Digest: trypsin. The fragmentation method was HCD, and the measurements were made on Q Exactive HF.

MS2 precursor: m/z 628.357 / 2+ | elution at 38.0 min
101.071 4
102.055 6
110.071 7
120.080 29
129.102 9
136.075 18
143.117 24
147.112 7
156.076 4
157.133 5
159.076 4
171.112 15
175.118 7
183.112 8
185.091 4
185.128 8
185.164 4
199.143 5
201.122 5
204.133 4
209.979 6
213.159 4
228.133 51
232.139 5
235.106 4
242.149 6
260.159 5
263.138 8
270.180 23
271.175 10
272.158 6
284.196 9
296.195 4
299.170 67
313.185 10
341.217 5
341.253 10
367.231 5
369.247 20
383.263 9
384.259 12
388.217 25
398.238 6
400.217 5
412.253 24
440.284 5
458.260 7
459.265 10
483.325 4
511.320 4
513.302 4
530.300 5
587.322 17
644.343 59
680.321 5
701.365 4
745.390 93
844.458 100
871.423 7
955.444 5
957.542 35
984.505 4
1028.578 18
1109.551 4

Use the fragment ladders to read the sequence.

Precursor at m/z 628.357 and 2+, hence neutral mass 1254.699 Da.

Start at 19.018 (water plus a proton) and follow the y series from the C-terminus:
y1 175.118: +156.100 = R
y2 232.139: +57.021 = G
y ion 459.265: +227.126 = maybe A + R, or L/I + N, or Q + V; order not shown
y ion 530.300: +71.035 = A
y ion 587.322: +57.022 = G
y ion 644.343: +57.021 = G
y ion 745.390: +101.047 = T
y ion 844.458: +99.068 = V
y ion 957.542: +113.084 = L/I
y ion 1028.578: +71.036 = A
From the end of the y ladder to the whole peptide (MH+): 227.13 = maybe A + R, or L/I + N, or Q + V; order not shown

The b-ion series, read from the N-terminus, with a start of 1.007 (one proton):
b ion 228.133: +227.126 = maybe A + R, or L/I + N, or Q + V; order not shown
b ion 299.170: +71.037 = A
b ion 412.253: +113.083 = L/I
b ion 511.320: +99.067 = V

What the steps support is [227.126]ALVTGGA[227.126]GR; they leave the rest open. Mass does not tell L from I, so L stands for either.

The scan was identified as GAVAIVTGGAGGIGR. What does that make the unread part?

227.126: GAV, 227.127 by calculation
227.126: GGI, 227.127 by calculation
Peptide mass: 1254.704 Da (calculated).

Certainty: 99%
Interpreted peaks: 175.118 -> y1, 232.139 -> y2, 459.265 -> y5, 530.300 -> y6, 587.322 -> y7, 644.343 -> y8, 745.390 -> y9, 844.458 -> y10, 957.542 -> y11, 1028.578 -> y12, 228.133 -> b3, 299.170 -> b4, 412.253 -> b5, 511.320 -> b6, 101.071 -> a2, 271.175 -> a4, 384.259 -> a5, 483.325 -> a6, 143.117 -> int(AV-28), 157.133 -> int(AI-28), 159.076 -> int(TG), 171.112 -> int(AV), 183.112 -> int(VT-18), 185.128 -> int(AI), 185.164 -> int(IV-28), 201.122 -> int(VT), 213.159 -> int(IV), 242.149 -> int(AVA), 284.196 -> int(VAI), 383.263 -> int(VAIV)